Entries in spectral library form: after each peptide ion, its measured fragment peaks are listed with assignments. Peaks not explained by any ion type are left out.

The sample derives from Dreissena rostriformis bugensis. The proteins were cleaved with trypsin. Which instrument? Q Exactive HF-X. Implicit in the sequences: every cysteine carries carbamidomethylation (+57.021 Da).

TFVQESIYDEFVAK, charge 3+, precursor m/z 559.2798
101.0711 10 immonium Q
102.0550 7 immonium E
120.0809 40 immonium F
129.1019 16 y1-H2O
130.0862 7 y1-NH3
136.0757 100 immonium Y
147.1132 17 y1
200.1379 6 y2-H2O
201.1228 5 y2-NH3
217.0804 6 internal ES
218.1498 26 y2
219.1504 7 internal FV-CO
221.1281 39 a2
228.1347 18 internal VQ
245.0770 19 internal DE
247.1444 8 internal FV
249.1227 29 b2
251.1025 5 internal YD-CO
258.1079 15 internal QE
277.1180 9 internal EF
279.0969 19 internal YD
317.2192 17 y3
348.1922 11 b3
357.1769 5 internal VQE
358.1769 6 internal EFV-H2O
376.1834 5 internal EFV
392.1445 23 internal DEF
408.1380 21 internal YDE
464.2852 13 y4
476.2493 7 b4
491.2101 9 internal DEFV
555.2045 10 internal YDEF
593.3332 18 y5
605.2878 8 b5
674.3160 6 b6-H2O
708.3569 33 y6
871.4161 37 y7
Conf.: confident

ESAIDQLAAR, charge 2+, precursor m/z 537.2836
102.0551 5 a1
157.1336 15 internal AI-CO
158.0925 4 y1-NH3
159.0760 3 internal SA
175.1190 22 y1
185.1292 5 internal AI
189.0870 10 a2
199.0715 17 b2-H2O
201.1235 7 internal ID-CO
217.0813 7 b2
229.1163 5 internal ID
244.0934 9 internal DQ
246.1560 9 y2
270.1082 16 b3-H2O
288.1191 9 b3
317.1931 23 y3
357.1755 7 internal IDQ
383.1911 5 b4-H2O
428.2146 3 internal AIDQ
430.2772 20 y4
498.2166 4 b5-H2O
541.3100 10 y5-NH3
558.3358 44 y5
655.3477 3 y6-H2O
656.3394 6 y6-NH3
673.3622 100 y6
786.4453 26 y7
857.4819 19 y8
944.5223 4 y9
Conf.: confident

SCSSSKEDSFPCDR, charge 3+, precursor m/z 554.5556
102.0551 18 immonium E
120.0809 63 immonium F
133.0436 11 immonium C(cam)
175.1184 40 y1
220.0755 9 a2
248.0696 22 b2
274.1180 26 y4++
450.1797 15 y3
530.2001 13 y4-NH3
547.2295 100 y4
707.8060 15 y12++
781.3299 20 y6
896.3492 18 y7
1025.3953 19 y8
Conf.: confident

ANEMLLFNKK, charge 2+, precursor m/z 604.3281
120.0810 48 immonium F
129.1022 94 y1-H2O
130.0864 53 y1-NH3
147.1127 100 y1
169.0608 26 b2-NH3
186.0875 76 b2
275.2074 15 y2
298.1028 28 b3-NH3
315.1299 58 b3
389.2501 20 y3
536.3206 44 y4
649.4029 50 y5
762.4871 45 y6
893.5279 41 y7
Conf.: confident

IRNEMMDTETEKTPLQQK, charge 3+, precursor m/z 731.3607
101.0711 25 immonium Q
102.0553 8 immonium E
104.0527 8 immonium M
129.1022 100 y1-H2O
130.0853 11 y1-NH3
147.1127 21 y1
257.1590 9 y2-H2O
258.1437 12 y2-NH3
339.2024 8 internal PLQ
385.2132 8 y3-H2O
386.1996 9 y3-NH3
513.2728 10 b4
613.3665 41 y5
644.3145 24 b5
714.4004 19 y6
725.6780 13 parent-NH3+++
775.3530 13 b6
790.3515 11 b13++
842.5068 9 y7
890.3782 55 b7
896.4266 10 y15-NH3++
991.4246 12 b8
1120.4761 20 b9
1221.5071 8 b10
1222.5182 9 b10 iso1
1350.5438 18 b11
Conf.: confident